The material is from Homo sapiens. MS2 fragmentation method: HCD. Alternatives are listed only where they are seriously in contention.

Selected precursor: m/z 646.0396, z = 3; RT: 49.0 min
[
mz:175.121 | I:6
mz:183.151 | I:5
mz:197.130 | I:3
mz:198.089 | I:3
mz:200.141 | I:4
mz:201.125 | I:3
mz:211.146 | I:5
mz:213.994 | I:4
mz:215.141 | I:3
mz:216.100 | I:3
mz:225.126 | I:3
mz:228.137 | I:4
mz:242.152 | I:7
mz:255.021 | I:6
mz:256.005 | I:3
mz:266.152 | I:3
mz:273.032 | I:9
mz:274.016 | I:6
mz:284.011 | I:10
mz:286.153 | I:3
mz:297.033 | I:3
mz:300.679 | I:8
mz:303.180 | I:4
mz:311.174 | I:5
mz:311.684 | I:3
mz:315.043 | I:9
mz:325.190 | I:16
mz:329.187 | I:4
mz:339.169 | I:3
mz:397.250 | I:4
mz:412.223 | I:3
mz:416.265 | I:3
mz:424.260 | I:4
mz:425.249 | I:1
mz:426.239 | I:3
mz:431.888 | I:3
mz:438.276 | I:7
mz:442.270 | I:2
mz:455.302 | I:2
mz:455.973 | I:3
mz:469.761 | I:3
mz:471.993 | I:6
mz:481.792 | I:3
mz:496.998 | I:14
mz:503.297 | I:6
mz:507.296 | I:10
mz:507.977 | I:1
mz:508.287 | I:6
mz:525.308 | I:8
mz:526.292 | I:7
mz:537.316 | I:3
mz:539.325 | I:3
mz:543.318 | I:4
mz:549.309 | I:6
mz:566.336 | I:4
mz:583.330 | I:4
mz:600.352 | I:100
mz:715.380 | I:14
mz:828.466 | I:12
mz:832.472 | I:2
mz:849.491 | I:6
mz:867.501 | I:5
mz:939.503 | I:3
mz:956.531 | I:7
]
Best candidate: QSLLTPLNLQIDPSIQR (confident, 99%)
PTMs: none | Calculated monoisotopic mass: 1935.0789 Da | Mass error: +9.3 ppm | Explained intensity: 69% | Order taken from the database: Q1-S2, P6-N8
Peak labels:
  175.121 y1
  183.151 internal PL-28
  197.130 internal LT-18
  198.089 b2-18
  200.141 internal LN-28
  201.125 internal SL
  211.146 internal PL
  215.141 internal LT
  216.100 b2
  228.137 internal LN
  242.152 internal LQ
  286.153 y2-17
  300.679 y5^2
  303.180 y2
  311.174 b3-18
  325.190 internal PLN
  329.187 b3
  416.265 y3
  424.260 b4-18
  426.239 internal TPLN
  438.276 internal PLNL
  442.270 b4
  469.761 y8-18^2
  503.297 y4
  525.308 b5-18
  526.292 b5-17
  543.318 b5
  566.336 internal PLNLQ
  583.330 y5-17
  600.352 y5
  715.380 y6
  828.466 y7
  849.491 b8-18
  867.501 b8
  939.503 y8-17
  956.531 y8